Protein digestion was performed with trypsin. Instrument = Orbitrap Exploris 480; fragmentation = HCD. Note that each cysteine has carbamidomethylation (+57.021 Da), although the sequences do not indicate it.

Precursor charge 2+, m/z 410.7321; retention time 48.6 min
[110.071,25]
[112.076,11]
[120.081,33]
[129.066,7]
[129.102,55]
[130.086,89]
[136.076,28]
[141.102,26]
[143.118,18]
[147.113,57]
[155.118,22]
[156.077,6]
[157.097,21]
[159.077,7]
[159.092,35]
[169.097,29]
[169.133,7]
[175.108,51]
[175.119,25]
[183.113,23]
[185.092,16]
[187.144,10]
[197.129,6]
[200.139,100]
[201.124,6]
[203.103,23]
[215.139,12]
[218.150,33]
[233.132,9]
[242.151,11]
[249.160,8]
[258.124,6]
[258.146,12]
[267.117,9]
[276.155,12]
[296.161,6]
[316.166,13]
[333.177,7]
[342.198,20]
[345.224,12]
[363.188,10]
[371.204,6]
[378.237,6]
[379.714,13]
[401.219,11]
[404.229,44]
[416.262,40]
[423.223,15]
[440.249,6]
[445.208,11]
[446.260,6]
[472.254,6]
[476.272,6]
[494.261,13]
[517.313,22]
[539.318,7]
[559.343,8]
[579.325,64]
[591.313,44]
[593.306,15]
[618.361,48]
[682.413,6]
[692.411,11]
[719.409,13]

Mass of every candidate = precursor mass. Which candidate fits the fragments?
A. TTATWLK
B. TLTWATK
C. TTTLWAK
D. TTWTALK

The answer is C, TTTLWAK.

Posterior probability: 99%
Fragment annotation: y1-18 at 129.102 | y1-17 at 130.086 | y1 at 147.113 | immonium W at 159.092 | a2 at 175.108 | b2-18 at 185.092 | y2-18 at 200.139 | y2-17 at 201.124 | b2 at 203.103 | y2 at 218.150 | a3 at 276.155 | TLW internal at 401.219 | y3 at 404.229 | TLWA internal at 472.254 | y4 at 517.313 | y5 at 618.361 | y6 at 719.409